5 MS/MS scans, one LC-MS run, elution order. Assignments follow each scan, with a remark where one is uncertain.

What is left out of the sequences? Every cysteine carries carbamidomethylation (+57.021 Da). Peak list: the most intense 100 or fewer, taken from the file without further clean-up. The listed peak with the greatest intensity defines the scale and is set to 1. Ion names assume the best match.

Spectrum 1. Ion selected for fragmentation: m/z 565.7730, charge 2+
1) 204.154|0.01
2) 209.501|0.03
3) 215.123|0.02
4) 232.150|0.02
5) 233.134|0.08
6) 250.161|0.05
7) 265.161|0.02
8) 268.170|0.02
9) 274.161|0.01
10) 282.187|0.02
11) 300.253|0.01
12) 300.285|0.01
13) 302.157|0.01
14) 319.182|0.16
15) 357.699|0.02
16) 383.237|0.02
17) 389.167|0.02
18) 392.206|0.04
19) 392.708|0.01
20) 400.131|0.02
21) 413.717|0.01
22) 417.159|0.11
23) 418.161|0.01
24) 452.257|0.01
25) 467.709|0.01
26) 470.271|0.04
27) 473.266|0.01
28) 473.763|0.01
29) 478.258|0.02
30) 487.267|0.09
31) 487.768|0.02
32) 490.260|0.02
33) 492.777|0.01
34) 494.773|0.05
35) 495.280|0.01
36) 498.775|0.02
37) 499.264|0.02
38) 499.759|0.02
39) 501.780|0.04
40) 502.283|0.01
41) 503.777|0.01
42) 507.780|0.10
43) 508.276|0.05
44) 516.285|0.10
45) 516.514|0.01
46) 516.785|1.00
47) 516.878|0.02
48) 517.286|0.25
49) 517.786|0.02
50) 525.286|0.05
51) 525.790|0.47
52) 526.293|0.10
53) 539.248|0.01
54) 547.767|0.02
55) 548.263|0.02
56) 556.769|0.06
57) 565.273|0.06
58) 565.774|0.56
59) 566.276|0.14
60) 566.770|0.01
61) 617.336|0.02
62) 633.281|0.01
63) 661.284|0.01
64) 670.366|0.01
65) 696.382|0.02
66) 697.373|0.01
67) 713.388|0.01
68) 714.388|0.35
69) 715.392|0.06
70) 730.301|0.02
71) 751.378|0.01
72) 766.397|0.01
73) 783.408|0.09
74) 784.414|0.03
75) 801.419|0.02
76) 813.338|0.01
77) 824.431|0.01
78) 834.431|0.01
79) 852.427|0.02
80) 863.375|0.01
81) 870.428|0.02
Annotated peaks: 282.187 = y(2) +TR[Label:13C(6)]; 383.237 = y(3) +T; 470.271 = y(4) +S; 617.336 = y(5) +F; 714.388 = y(6) +P; 357.699 = y(6)^2; 250.161 = b(2) +SR[Label:13C(6)]; 417.159 = b(3) +S[Phospho]; 661.284 = b(5) +PF; 265.161 = y(2)-NH3; 452.257 = y(4)-H2O; 696.382 = y(6)-H2O; 783.408 = y(7)-H3PO4; 863.375 = y(7)-H2O; 392.206 = y(7)-H3PO4^2; 473.266 = y(8)-H3PO4^2; 232.150 = b(2)-H2O; 233.134 = b(2)-NH3; 319.182 = b(3)-H3PO4; 400.131 = b(3)-NH3; 730.301 = b(6)-H2O; 751.378 = b(7)-H3PO4; 852.427 = b(8)-H3PO4; 389.167 = a(3); 516.785 = precursor-H3PO4^2; 556.769 = precursor-H2O^2; 565.774 = precursor^2; 392.708 = y(7)-H3PO4^2 M+1; 418.161 = b(3) M+1; 473.763 = y(8)-H3PO4^2 M+1; 517.286 = precursor-H3PO4^2 M+1; 517.786 = precursor-H3PO4^2 M+2; 566.276 = precursor^2 M+1; 715.392 = y(6) M+1; 784.414 = y(7)-H3PO4 M+1
Possible sequences:
#1 SR[Label:13C(6)]S[Phospho]PFSTTR[Label:13C(6)] (99%)
Modified residues: a heavy SILAC label on R2, phosphorylation on S3 and a heavy SILAC label on R9

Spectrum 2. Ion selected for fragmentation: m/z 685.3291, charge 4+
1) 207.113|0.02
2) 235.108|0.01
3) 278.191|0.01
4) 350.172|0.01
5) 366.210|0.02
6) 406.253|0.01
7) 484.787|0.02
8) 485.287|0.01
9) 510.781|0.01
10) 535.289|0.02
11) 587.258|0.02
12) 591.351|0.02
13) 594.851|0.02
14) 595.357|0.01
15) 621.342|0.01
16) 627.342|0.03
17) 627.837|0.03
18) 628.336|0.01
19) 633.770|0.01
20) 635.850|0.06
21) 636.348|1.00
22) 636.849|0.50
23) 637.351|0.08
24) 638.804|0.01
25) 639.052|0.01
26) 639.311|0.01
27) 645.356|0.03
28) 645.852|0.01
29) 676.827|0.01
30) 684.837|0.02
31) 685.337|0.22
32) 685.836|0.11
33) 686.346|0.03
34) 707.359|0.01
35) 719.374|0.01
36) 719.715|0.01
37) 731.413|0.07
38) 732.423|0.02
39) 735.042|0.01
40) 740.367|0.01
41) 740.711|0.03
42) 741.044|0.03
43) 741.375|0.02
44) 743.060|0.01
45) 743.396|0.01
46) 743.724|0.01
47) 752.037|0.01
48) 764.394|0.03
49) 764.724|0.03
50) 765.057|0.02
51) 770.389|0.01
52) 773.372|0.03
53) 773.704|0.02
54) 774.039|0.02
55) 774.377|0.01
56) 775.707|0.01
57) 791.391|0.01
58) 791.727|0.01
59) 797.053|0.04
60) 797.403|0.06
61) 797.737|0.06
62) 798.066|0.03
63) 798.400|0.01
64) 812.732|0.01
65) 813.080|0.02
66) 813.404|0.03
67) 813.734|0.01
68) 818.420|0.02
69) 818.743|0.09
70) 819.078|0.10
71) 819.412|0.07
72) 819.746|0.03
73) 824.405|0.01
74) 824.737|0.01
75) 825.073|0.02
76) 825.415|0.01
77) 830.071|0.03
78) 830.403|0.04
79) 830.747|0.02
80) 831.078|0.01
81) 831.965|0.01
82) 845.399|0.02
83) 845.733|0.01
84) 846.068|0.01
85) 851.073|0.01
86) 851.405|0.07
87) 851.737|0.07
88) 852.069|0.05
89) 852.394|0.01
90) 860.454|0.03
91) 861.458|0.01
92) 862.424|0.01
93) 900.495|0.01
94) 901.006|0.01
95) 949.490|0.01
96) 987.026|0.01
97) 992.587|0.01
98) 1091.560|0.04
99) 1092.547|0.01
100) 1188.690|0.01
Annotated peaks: 278.191 = y(2) +PR[Label:13C(6)]; 406.253 = y(3) +Q; 535.289 = y(4) +E; 731.413 = y(6) +PV; 366.210 = y(6)^2; 860.454 = y(7) +E; 992.587 = y(8) +K[Label:2H(4)]; 1188.690 = y(10) +PV; 594.851 = y(10)^2; 949.490 = y(15)^2; 773.372 = y(19)^3; 797.053 = y(20)^3 +A; 851.405 = y(21)^3 +Y; 638.804 = y(21)^4; 350.172 = b(3) +SVY; 831.965 = y(14)-H3PO4^2; 900.495 = y(15)-H3PO4^2; 595.357 = y(10)^2 M+1; 639.052 = y(21)^4 M+1; 732.423 = y(6) M+1; 773.704 = y(19)^3 M+1; 774.039 = y(19)^3 M+2; 774.377 = y(19)^3 M+3; 851.737 = y(21)^3 M+1; 852.069 = y(21)^3 M+2; 861.458 = y(7) M+1
Possible sequences:
#1 SVYATM[Oxidation]GDHENR[Label:13C(6)]S[Phospho]PVK[Label:2H(4)]EPVEQPR[Label:13C(6)] (98%)
Modified residues: oxidation on M6, a heavy SILAC label on R12, phosphorylation on S13, a SILAC label on K16 and a heavy SILAC label on R23

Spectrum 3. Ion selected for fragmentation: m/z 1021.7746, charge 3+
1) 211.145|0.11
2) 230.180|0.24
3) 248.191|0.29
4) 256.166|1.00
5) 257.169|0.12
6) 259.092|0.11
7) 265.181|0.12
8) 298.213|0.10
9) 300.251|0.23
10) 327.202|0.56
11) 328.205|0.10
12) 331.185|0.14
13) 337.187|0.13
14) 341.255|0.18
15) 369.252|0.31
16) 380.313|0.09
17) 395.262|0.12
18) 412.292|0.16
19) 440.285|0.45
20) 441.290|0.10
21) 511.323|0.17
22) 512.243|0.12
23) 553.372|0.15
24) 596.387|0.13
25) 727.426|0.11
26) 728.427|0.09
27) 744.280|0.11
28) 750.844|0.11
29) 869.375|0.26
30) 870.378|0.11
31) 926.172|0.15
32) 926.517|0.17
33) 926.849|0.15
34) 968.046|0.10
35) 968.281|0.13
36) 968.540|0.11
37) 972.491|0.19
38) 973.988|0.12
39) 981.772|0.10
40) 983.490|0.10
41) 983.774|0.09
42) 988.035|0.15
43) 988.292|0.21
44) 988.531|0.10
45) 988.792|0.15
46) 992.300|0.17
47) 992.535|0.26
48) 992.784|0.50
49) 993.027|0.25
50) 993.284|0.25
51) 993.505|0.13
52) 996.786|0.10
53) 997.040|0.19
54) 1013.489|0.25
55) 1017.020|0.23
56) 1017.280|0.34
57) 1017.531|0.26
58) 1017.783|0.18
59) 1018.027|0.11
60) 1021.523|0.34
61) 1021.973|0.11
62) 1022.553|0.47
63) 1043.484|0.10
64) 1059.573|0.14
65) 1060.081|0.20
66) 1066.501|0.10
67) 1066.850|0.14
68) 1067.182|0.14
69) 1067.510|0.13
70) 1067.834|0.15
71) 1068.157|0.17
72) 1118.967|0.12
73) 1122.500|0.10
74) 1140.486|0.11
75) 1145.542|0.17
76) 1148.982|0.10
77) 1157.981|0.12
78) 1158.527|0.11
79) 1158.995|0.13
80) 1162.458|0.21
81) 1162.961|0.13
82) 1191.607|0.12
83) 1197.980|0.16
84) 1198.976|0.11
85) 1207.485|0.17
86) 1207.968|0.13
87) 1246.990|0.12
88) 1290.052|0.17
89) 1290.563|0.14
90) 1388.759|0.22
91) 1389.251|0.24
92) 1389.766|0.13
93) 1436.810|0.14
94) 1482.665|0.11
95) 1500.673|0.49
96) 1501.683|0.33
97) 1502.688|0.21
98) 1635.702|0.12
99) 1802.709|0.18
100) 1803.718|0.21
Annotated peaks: 248.191 = y(2) +PK[Label:2H(4)]; 380.313 = y(3) +K[Label:2H(4)]; 596.387 = y(5) +SE; 727.426 = y(6) +M; 1145.542 = y(9) +CEE; 1500.673 = y(12) +PEE; 750.844 = y(12)^2; 256.166 = b(3) +LAA; 369.252 = b(4) +L; 440.285 = b(5) +A; 553.372 = b(6) +L; 230.180 = y(2)-H2O; 1482.665 = y(12)-H2O; 341.255 = a(4); 412.292 = a(5); 298.213 = internal LAL; 327.202 = internal AALA; 257.169 = b(3) M+1; 328.205 = internal AALA M+1; 441.290 = b(5) M+1; 728.427 = y(6) M+1; 1501.683 = y(12) M+1; 1502.688 = y(12) M+2
Possible sequences:
#1 LAALALAS[Phospho]S[Phospho]ENSSSTPEECEEMSEK[Label:2H(4)]PK[Label:2H(4)] (10%)
#2 LAALALASSENSS[Phospho]ST[Phospho]PEECEEMSEK[Label:2H(4)]PK[Label:2H(4)] (5%)
#3 LAALALASSENS[Phospho]SST[Phospho]PEECEEMSEK[Label:2H(4)]PK[Label:2H(4)] (5%)
#4 LAALALAS[Phospho]SENSS[Phospho]STPEECEEMSEK[Label:2H(4)]PK[Label:2H(4)] (5%)
The doubt is over which residue is modified.

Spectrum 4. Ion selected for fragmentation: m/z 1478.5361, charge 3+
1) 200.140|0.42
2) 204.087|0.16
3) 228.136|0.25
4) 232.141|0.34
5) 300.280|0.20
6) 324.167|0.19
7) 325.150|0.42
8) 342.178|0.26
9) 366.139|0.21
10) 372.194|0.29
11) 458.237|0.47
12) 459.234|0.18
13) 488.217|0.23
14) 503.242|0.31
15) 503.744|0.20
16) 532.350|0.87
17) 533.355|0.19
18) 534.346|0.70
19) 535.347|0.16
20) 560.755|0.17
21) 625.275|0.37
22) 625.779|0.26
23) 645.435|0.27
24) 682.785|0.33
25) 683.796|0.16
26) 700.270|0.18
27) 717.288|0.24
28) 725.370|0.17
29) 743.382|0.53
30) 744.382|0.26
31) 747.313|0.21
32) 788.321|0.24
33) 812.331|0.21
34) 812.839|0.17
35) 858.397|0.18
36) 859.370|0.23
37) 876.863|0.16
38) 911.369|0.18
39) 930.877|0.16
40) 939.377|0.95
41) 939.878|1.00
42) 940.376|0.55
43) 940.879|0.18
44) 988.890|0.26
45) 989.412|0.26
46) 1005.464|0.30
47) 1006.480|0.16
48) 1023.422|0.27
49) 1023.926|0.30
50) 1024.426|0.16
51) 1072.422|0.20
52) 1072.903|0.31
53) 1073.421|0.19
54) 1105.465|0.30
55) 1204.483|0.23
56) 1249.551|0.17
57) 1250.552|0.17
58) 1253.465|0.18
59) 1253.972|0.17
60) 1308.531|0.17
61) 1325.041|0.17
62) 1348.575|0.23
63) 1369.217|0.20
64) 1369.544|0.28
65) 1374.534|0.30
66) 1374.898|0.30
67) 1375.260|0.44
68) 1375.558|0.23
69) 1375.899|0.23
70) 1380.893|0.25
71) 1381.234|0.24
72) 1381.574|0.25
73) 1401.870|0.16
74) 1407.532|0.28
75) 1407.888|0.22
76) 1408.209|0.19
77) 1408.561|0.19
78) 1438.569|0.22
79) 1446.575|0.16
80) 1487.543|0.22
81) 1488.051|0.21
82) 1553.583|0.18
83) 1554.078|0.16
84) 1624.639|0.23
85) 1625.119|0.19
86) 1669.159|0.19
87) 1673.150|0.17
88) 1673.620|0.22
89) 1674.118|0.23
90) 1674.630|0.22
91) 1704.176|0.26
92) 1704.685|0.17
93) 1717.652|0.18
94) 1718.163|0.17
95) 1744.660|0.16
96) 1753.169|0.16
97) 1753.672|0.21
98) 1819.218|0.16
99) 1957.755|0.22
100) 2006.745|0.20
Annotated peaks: 232.141 = y(2) +GR; 458.237 = y(4) +PE; 743.382 = y(6) +ER; 372.194 = y(6)^2; 858.397 = y(7) +D; 1005.464 = y(8) +F; 503.242 = y(8)^2; 560.755 = y(9)^2 +D; 1249.551 = y(10) +E; 625.275 = y(10)^2; 682.785 = y(11)^2 +D; 747.313 = y(12)^2 +E; 228.136 = b(2) +QV; 342.178 = b(3) +N; 725.370 = y(6)-H2O; 939.377 = y(16)-H3PO4^2; 1072.422 = y(18)-H3PO4^2; 324.167 = b(3)-H2O; 325.150 = b(3)-NH3; 488.217 = b(4)-NH3; 717.288 = b(6)-NH3; 788.321 = b(7)-NH3; 859.370 = b(8)-NH3; 200.140 = a(2); 503.744 = y(8)^2 M+1; 625.779 = y(10)^2 M+1; 744.382 = y(6) M+1; 939.878 = y(16)-H3PO4^2 M+1; 940.376 = y(16)-H3PO4^2 M+2; 940.879 = y(16)-H3PO4^2 M+3; 1250.552 = y(10) M+1
Possible sequences:
#1 QVNYNDAAQEDQDNQS[Phospho]EYS[Phospho]VGS[Phospho]EEEDEDFDERPEGR (70%)
#2 QVNYNDAAQEDQDNQS[Phospho]EY[Phospho]SVGS[Phospho]EEEDEDFDERPEGR (15%)
The doubt is over which residue is modified.

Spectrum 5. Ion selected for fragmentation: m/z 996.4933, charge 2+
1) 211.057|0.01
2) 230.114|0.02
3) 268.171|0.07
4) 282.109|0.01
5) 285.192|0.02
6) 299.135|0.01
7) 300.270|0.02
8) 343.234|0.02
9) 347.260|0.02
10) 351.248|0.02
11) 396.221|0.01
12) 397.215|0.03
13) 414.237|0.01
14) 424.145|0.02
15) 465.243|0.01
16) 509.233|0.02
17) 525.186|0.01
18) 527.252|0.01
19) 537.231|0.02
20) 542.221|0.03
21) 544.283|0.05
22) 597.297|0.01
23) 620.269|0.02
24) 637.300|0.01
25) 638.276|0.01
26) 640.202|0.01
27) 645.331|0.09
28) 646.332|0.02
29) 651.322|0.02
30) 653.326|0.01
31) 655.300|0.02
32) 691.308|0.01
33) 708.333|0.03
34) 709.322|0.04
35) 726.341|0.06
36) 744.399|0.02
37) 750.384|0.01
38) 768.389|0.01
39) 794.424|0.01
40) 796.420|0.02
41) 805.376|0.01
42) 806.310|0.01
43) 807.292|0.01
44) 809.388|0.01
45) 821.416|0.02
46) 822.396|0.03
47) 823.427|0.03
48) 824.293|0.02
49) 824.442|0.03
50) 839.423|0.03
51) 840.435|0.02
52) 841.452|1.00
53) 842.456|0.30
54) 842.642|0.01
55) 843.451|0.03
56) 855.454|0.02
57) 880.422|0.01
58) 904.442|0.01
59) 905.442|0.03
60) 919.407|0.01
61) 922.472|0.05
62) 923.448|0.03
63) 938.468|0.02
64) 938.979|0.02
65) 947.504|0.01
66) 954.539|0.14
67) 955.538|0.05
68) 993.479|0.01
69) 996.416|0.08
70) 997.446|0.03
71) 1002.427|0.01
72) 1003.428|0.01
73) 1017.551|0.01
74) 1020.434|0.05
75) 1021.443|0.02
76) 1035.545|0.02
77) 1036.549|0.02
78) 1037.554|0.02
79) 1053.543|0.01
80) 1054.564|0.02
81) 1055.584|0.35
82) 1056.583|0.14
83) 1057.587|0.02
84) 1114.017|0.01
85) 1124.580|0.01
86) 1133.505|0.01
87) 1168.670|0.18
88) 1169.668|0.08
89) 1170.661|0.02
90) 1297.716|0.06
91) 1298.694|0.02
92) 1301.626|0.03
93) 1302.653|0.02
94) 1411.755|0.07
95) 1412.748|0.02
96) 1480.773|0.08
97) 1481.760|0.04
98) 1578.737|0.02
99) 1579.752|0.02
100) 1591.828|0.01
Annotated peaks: 268.171 = y(2) +SR[Label:13C(6)]; 397.215 = y(3) +E; 544.283 = y(4) +F; 645.331 = y(5) +T; 744.399 = y(6) +V; 841.452 = y(7) +P; 954.539 = y(8) +I; 1055.584 = y(9) +T; 1168.670 = y(10) +I; 1297.716 = y(11) +E; 1411.755 = y(12) +N; 1578.737 = y(13) +S[Phospho]; 904.442 = y(15)^2 +TQ; 414.237 = b(4); 527.252 = y(4)-NH3; 1480.773 = y(13)-H3PO4; 855.454 = y(15)-H3PO4^2; 396.221 = b(4)-H2O; 597.297 = b(6)-H3PO4; 726.341 = b(7)-H3PO4; 806.310 = b(7)-H2O; 807.292 = b(7)-NH3; 839.423 = b(8)-H3PO4; 1020.434 = b(9)-H2O; 947.504 = precursor-H3PO4^2; 230.114 = internal TQ; 646.332 = y(5) M+1; 842.456 = y(7) M+1; 955.538 = y(8) M+1; 1021.443 = b(9)-H2O M+1; 1056.583 = y(9) M+1; 1057.587 = y(9) M+2; 1169.668 = y(10) M+1; 1412.748 = y(12) M+1; 1579.752 = y(13) M+1
Possible sequences:
#1 LATQS[Phospho]NEITIPVTFESR[Label:13C(6)] (99%)
Modified residues: phosphorylation on S5 and a heavy SILAC label on R17

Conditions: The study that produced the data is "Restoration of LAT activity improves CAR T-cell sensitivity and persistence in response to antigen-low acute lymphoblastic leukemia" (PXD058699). This sample is of Homo sapiens origin. Sample conditions: strain: Jurkat (CD22BBz CAR clone) co-incubated with NALM6; material: cells; time: 15 min co-incubation; extract: phosphopeptides (TiO2 and Fe-NTA enrichment); fraction: high pH fraction 5. Cleaved with trypsin. Fragmentation by HCD; spectra measured on Q Exactive HF-X.